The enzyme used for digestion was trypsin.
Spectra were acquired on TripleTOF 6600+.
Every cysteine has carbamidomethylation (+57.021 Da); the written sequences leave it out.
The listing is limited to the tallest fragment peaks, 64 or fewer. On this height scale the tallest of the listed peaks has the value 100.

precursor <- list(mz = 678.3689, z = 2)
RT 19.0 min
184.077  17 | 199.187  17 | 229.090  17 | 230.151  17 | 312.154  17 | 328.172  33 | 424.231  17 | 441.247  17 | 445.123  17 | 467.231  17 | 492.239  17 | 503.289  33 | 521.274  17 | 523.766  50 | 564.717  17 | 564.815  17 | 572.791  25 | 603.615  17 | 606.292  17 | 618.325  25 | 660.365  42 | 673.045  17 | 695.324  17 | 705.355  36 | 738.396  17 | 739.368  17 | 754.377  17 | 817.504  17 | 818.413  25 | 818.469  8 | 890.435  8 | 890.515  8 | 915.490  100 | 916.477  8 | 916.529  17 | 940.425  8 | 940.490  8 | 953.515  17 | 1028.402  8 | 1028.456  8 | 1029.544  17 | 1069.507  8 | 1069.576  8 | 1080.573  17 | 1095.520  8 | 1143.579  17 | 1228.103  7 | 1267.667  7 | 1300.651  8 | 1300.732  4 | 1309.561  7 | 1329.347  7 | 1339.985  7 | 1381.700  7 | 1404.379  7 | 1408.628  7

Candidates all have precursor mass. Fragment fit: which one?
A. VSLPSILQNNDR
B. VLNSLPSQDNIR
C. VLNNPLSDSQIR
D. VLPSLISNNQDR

Best fit: C
The number of matched b and y ions is 0 for A, 2 for B, 8 for C and 2 for D.

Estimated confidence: confident, 99%
What each peak is: 503.289 = y4 | 618.325 = y5 | 705.355 = y6 | 915.490 = y8 | 1029.544 = y9 | 1143.579 = y10 | 441.247 = b4 | 940.490 = b9 | 521.274 = b5-NH3